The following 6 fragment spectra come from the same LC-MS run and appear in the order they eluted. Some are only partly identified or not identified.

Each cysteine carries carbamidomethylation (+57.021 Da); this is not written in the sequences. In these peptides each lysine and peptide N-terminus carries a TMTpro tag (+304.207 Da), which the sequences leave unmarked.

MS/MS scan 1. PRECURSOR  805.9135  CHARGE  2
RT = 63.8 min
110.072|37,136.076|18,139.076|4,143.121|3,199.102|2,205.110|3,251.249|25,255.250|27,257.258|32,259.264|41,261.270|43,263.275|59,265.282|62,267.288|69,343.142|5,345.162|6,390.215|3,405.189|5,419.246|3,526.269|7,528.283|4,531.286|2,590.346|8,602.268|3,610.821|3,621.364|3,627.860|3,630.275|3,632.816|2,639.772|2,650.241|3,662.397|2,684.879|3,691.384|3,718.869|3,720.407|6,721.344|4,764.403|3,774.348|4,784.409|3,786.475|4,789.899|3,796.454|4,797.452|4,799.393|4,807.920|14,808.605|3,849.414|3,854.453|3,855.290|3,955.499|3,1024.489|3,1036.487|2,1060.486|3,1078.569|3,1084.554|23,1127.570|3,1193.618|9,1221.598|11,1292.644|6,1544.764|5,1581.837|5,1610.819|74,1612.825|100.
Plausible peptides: unidentified
Measured neutral mass: 1609.812 Da

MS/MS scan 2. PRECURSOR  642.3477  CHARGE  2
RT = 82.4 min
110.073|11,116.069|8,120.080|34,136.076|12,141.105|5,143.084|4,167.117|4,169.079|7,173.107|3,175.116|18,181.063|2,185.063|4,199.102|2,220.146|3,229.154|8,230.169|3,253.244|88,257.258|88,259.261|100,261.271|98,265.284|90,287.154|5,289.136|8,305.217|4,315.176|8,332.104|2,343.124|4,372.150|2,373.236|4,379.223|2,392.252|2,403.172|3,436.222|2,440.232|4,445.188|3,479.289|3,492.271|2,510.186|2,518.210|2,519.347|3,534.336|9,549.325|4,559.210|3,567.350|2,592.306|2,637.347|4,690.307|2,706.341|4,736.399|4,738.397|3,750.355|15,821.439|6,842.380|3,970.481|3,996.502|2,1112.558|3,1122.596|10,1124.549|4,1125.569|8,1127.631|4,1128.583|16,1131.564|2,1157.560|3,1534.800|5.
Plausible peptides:
- NESDVFLR (toss-up, 40%)
Measured neutral mass: 1282.681 Da
Peak identities:
110.073|11 unknown,116.069|8 unknown,120.080|34 immonium F,136.076|12 unknown,141.105|5 unknown,143.084|4 unknown,167.117|4 unknown,169.079|7 unknown,173.107|3 unknown,175.116|18 y1,181.063|2 unknown,185.063|4 unknown,199.102|2 unknown,220.146|3 unknown,229.154|8 unknown,230.169|3 unknown,253.244|88 unknown,257.258|88 unknown,259.261|100 unknown,261.271|98 unknown,265.284|90 unknown,287.154|5 unknown,289.136|8 unknown,305.217|4 unknown,315.176|8 unknown,332.104|2 unknown,343.124|4 unknown,372.150|2 unknown,373.236|4 unknown,379.223|2 unknown,392.252|2 unknown,403.172|3 unknown,436.222|2 unknown,440.232|4 unknown,445.188|3 unknown,479.289|3 unknown,492.271|2 unknown,510.186|2 unknown,518.210|2 unknown,519.347|3 unknown,534.336|9 y4,549.325|4 unknown,559.210|3 unknown,567.350|2 unknown,592.306|2 unknown,637.347|4 unknown,690.307|2 unknown,706.341|4 unknown,736.399|4 y6,738.397|3 unknown,750.355|15 b4,821.439|6 unknown,842.380|3 unknown,970.481|3 unknown,996.502|2 b6,1112.558|3 unknown,1122.596|10 unknown,1124.549|4 unknown,1125.569|8 unknown,1127.631|4 unknown,1128.583|16 unknown,1131.564|2 unknown,1157.560|3 unknown,1534.800|5 unknown.

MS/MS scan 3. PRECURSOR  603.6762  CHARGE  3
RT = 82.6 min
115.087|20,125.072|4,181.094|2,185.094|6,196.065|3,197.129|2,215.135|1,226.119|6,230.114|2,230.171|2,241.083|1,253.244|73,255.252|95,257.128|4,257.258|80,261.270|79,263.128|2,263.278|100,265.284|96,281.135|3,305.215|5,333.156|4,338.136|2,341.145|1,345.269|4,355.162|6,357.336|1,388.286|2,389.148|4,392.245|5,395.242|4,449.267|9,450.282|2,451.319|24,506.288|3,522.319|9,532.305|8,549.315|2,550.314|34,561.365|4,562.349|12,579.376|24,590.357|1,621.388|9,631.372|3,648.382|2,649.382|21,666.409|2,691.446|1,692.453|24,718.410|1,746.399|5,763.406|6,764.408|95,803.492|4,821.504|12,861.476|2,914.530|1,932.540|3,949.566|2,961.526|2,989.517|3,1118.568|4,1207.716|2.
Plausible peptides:
- SNVSRYAEFK (long shot, 35%)
Measured neutral mass: 1808.007 Da
Peak identities:
115.087|20 unknown,125.072|4 unknown,181.094|2 unknown,185.094|6 unknown,196.065|3 unknown,197.129|2 unknown,215.135|1 unknown,226.119|6 unknown,230.114|2 unknown,230.171|2 unknown,241.083|1 unknown,253.244|73 unknown,255.252|95 unknown,257.128|4 unknown,257.258|80 unknown,261.270|79 unknown,263.128|2 unknown,263.278|100 unknown,265.284|96 unknown,281.135|3 unknown,305.215|5 intact tag,333.156|4 unknown,338.136|2 unknown,341.145|1 unknown,345.269|4 unknown,355.162|6 unknown,357.336|1 unknown,388.286|2 unknown,389.148|4 unknown,392.245|5 b1,395.242|4 unknown,449.267|9 unknown,450.282|2 unknown,451.319|24 y1,506.288|3 b2,522.319|9 unknown,532.305|8 unknown,549.315|2 unknown,550.314|34 y6-H2O 2+,561.365|4 unknown,562.349|12 unknown,579.376|24 unknown,590.357|1 unknown,621.388|9 unknown,631.372|3 unknown,648.382|2 unknown,649.382|21 unknown,666.409|2 unknown,691.446|1 unknown,692.453|24 unknown,718.410|1 unknown,746.399|5 unknown,763.406|6 unknown,764.408|95 unknown,803.492|4 unknown,821.504|12 unknown,861.476|2 unknown,914.530|1 unknown,932.540|3 unknown,949.566|2 unknown,961.526|2 y5,989.517|3 unknown,1118.568|4 unknown,1207.716|2 unknown.

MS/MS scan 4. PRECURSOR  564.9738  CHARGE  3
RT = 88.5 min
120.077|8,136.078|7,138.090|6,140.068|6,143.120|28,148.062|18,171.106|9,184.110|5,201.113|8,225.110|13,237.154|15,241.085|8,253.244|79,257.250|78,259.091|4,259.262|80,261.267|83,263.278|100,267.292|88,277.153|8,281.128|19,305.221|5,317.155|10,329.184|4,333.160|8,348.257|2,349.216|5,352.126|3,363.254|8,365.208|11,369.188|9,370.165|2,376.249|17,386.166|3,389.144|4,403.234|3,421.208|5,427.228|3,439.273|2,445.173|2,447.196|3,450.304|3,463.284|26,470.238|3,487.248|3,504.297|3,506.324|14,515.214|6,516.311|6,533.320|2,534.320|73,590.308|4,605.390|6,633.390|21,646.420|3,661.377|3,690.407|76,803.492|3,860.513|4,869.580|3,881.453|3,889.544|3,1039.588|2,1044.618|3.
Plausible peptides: unassigned
Measured neutral mass: 1691.900 Da

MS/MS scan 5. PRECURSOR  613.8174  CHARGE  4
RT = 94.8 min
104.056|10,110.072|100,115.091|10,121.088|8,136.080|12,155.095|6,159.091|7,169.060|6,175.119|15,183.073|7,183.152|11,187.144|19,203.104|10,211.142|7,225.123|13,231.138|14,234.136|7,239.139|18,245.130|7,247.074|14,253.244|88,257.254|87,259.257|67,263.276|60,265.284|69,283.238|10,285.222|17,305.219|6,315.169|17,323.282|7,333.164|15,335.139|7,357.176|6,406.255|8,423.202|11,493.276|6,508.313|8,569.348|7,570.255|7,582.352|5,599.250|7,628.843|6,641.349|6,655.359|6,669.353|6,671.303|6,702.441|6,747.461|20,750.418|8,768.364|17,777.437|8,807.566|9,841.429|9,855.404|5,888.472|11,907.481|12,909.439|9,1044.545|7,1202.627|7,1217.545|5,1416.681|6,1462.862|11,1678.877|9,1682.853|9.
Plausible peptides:
- VTIECHPLTLTDPTEEHR (likely, 80%)
Measured neutral mass: 2451.240 Da
Peak identities:
104.056|10 unknown,110.072|100 immonium H,115.091|10 unknown,121.088|8 unknown,136.080|12 unknown,155.095|6 unknown,159.091|7 unknown,169.060|6 unknown,175.119|15 y1,183.073|7 unknown,183.152|11 unknown,187.144|19 unknown,203.104|10 unknown,211.142|7 unknown,225.123|13 unknown,231.138|14 unknown,234.136|7 unknown,239.139|18 unknown,245.130|7 unknown,247.074|14 unknown,253.244|88 unknown,257.254|87 unknown,259.257|67 unknown,263.276|60 unknown,265.284|69 unknown,283.238|10 unknown,285.222|17 unknown,305.219|6 unknown,315.169|17 unknown,323.282|7 unknown,333.164|15 unknown,335.139|7 unknown,357.176|6 unknown,406.255|8 unknown,423.202|11 y3-H2O,493.276|6 unknown,508.313|8 unknown,569.348|7 unknown,570.255|7 y4,582.352|5 unknown,599.250|7 unknown,628.843|6 unknown,641.349|6 unknown,655.359|6 unknown,669.353|6 b9-H2O 2+,671.303|6 y5,702.441|6 unknown,747.461|20 b4,750.418|8 unknown,768.364|17 y6,777.437|8 unknown,807.566|9 unknown,841.429|9 unknown,855.404|5 unknown,888.472|11 unknown,907.481|12 b5,909.439|9 unknown,1044.545|7 b6,1202.627|7 unknown,1217.545|5 unknown,1416.681|6 unknown,1462.862|11 unknown,1678.877|9 unknown,1682.853|9 unknown.

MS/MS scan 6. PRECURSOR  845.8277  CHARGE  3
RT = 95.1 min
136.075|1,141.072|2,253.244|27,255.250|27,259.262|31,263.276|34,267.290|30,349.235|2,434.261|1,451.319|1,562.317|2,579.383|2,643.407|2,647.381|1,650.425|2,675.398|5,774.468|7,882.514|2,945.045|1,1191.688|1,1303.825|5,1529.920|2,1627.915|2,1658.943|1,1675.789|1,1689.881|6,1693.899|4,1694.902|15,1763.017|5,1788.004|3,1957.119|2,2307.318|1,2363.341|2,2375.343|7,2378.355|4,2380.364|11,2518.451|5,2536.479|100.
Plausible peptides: none found
Measured neutral mass: 2534.461 Da

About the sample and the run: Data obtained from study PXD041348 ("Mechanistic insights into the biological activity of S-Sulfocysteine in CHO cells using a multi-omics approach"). Organism(s): Cricetulus griseus. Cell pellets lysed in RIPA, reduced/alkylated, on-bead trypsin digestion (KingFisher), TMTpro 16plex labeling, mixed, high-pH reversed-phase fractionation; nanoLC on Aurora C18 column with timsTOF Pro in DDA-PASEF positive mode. Recorded for this sample: run type: fraction series; strain: CHO-K1 GS; material: cells; extract: tryptic peptides, high pH reversed-phase fraction; fraction: fraction 2. The digesting enzyme was trypsin. Source instrument: timsTOF Pro.